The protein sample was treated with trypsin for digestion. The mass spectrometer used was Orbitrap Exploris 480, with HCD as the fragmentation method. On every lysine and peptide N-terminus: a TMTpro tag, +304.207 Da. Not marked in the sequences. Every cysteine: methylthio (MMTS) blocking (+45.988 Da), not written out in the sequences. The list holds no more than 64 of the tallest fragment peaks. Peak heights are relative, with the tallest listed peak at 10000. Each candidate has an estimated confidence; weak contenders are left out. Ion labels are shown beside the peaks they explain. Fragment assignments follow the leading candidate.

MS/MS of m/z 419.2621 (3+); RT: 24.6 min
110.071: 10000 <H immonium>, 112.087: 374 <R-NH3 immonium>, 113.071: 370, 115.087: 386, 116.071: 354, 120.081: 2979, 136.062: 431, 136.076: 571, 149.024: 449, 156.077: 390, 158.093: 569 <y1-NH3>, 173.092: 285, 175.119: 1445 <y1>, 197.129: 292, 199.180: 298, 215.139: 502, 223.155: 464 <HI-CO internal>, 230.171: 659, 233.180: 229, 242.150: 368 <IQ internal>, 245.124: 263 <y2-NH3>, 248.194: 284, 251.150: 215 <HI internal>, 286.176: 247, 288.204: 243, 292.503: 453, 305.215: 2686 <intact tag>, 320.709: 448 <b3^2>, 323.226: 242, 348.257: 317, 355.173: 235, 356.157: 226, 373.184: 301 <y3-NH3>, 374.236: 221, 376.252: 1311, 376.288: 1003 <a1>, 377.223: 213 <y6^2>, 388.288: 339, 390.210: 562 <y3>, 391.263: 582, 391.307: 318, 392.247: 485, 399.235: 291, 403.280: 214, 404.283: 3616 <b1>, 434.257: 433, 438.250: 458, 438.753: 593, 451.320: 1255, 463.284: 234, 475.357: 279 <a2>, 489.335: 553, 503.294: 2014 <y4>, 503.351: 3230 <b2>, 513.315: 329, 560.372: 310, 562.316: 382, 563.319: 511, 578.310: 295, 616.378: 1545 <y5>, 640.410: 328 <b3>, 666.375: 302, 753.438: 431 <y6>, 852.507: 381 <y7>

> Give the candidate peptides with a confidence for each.
VVHIIQSR
Probability correct: 0.99
Other candidates: none

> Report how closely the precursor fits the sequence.
m/z calculated: 419.2650. Resulting error: -7.0 ppm.